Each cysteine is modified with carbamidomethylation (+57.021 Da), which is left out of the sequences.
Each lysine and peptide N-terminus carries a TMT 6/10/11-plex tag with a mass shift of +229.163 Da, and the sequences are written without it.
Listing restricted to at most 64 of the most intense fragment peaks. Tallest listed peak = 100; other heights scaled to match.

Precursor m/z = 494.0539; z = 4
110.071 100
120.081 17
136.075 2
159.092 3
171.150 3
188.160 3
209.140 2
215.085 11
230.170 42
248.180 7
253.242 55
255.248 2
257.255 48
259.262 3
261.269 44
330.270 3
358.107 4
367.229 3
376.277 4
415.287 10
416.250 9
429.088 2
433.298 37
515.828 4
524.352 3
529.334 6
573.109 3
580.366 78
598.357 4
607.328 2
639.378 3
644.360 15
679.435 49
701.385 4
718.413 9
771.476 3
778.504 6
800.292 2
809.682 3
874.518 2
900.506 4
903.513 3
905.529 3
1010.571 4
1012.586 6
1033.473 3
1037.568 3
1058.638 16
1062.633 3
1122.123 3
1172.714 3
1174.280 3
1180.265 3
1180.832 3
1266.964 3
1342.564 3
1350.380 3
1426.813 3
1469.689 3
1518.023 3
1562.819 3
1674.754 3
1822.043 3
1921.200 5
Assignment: WLDGKHVVFGK
Est. probability: 99%
Could also be: nothing close
Elemental formula: C86[13C]12H152N19[15N]3O20 | Calculated mass: 1972.1867 Da | Backbone bonds with an ion: 10 of 10 | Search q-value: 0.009 | Cleavage: one end was not made by the enzyme | Order taken from the database: none
Interpreted peaks:
110.071 100 immonium H
120.081 17 immonium F
136.075 2 ?
159.092 3 immonium W
171.150 3 ?
188.160 3 ?
209.140 2 ?
215.085 11 ?
230.170 42 tag ion
248.180 7 ?
253.242 55 ?
255.248 2 ?
257.255 48 ?
259.262 3 ?
261.269 44 ?
330.270 3 ?
358.107 4 ?
367.229 3 ?
376.277 4 y1
415.287 10 y2-H2O
416.250 9 b1
429.088 2 ?
433.298 37 y2
515.828 4 ?
524.352 3 ?
529.334 6 b2
573.109 3 ?
580.366 78 y3
598.357 4 b6^2
607.328 2 ?
639.378 3 b7-NH3^2
644.360 15 b3
679.435 49 y4
701.385 4 b4
718.413 9 ?
771.476 3 ?
778.504 6 y5
800.292 2 ?
809.682 3 ?
874.518 2 ?
900.506 4 ?
903.513 3 ?
905.529 3 ?
1010.571 4 ?
1012.586 6 ?
1033.473 3 ?
1037.568 3 ?
1058.638 16 b5
1062.633 3 ?
1122.123 3 ?
1172.714 3 ?
1174.280 3 ?
1180.265 3 ?
1180.832 3 ?
1266.964 3 ?
1342.564 3 ?
1350.380 3 ?
1426.813 3 ?
1469.689 3 ?
1518.023 3 ?
1562.819 3 ?
1674.754 3 ?
1822.043 3 ?
1921.200 5 ?

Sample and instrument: In terms of species, the sample is from Mytilus galloprovincialis. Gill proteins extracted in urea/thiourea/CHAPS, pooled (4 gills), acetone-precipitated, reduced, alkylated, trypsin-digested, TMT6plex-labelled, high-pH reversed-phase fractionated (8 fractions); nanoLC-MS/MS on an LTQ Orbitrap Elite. enzyme=trypsin. Tandem mass spectra were obtained on LTQ Orbitrap Elite.